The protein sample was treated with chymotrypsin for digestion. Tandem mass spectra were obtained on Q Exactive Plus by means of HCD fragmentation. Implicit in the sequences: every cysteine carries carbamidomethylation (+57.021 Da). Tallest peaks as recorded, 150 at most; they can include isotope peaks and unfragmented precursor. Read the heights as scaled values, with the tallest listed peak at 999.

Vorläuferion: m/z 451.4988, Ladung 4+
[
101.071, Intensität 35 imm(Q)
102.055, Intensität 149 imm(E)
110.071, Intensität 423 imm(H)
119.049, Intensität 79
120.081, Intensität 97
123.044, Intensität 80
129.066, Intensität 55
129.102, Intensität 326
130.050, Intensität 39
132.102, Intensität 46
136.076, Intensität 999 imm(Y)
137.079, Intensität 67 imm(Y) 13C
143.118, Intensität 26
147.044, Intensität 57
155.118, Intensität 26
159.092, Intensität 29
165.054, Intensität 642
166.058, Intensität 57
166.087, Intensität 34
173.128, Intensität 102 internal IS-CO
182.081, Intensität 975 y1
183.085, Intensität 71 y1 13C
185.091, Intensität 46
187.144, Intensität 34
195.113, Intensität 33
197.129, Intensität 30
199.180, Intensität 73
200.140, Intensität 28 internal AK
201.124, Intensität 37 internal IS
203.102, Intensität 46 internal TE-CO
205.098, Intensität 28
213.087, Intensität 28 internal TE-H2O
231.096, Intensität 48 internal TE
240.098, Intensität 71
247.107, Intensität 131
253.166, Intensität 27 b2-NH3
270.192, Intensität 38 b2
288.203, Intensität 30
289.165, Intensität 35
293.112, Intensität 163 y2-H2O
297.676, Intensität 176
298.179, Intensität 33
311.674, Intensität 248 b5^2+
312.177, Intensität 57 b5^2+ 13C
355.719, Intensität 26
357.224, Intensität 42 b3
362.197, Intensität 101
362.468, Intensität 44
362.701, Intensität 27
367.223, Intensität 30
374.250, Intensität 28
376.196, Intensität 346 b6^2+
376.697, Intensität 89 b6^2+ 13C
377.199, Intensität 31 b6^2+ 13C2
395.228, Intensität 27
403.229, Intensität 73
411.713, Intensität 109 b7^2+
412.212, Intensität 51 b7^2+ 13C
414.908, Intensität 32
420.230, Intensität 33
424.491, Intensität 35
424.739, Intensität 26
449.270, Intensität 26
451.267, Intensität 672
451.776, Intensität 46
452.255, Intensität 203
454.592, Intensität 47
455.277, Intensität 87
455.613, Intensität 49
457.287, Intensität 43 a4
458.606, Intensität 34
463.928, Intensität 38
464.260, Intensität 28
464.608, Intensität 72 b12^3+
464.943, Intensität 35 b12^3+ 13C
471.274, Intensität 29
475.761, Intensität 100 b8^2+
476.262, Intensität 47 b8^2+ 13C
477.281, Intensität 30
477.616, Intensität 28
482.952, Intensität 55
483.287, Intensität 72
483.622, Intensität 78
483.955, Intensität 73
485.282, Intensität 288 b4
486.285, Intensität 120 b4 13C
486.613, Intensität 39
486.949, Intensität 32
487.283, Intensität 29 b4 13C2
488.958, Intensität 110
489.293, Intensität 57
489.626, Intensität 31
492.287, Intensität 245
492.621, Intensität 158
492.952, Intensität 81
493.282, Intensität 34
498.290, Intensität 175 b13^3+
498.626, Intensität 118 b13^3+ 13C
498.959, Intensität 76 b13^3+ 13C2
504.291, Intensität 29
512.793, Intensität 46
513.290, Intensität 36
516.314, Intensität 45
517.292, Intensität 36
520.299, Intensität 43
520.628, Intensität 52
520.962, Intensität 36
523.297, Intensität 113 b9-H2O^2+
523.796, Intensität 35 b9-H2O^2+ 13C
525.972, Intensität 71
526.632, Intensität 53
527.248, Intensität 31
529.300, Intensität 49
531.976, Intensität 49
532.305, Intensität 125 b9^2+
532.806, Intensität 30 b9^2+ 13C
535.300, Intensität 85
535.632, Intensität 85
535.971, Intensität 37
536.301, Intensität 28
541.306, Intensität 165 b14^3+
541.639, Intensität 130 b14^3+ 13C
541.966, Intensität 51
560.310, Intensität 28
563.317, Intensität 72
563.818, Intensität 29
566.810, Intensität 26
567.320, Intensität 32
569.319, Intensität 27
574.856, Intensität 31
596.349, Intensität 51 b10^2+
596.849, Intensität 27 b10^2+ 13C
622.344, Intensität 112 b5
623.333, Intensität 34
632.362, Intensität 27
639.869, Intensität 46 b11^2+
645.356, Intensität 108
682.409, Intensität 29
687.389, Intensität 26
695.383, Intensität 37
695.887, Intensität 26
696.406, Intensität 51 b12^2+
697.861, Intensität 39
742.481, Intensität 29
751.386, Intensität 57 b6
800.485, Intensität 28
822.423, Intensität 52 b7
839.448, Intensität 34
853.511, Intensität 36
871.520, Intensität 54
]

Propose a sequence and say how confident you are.
RISQHEAKIKSLTEY (prob. 99%)

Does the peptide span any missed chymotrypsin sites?
The count is 1, after L12.

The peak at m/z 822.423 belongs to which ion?
The peak at m/z 822.423 belongs to b7, i.e. the first 7 residues (RISQHEA), charge 1+.